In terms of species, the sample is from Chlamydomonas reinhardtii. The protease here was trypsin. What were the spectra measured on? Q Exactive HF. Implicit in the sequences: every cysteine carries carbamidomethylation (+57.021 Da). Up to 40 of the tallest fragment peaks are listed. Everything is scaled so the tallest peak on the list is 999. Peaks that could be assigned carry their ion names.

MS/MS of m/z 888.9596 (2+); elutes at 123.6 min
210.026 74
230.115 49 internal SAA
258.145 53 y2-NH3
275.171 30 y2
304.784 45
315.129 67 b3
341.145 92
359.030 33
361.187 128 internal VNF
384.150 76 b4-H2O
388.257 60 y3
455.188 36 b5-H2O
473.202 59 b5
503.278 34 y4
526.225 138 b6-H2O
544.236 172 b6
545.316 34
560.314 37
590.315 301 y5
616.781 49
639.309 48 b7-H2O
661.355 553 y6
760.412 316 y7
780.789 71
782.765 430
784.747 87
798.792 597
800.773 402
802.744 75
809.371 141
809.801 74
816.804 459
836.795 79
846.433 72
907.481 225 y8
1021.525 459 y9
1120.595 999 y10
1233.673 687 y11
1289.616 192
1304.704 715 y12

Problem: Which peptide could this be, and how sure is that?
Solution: ADQSAAIVNFVASDIQK
Probability: 99%
Alternatives: none

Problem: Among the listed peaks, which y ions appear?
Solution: y2, y3, y4, y5, y6, y7, y8, y9, y10, y11 and y12.

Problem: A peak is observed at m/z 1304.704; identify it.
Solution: Peak m/z 1304.704 -> y12: the last 12 residues (AIVNFVASDIQK), charge 1+.

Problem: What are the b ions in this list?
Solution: b3, b5 and b6.

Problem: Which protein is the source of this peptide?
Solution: ABC transporter, multidrug resistance associated protein (CHLRE_02g097800v5, A0A2K3E226), residues 195 to 211.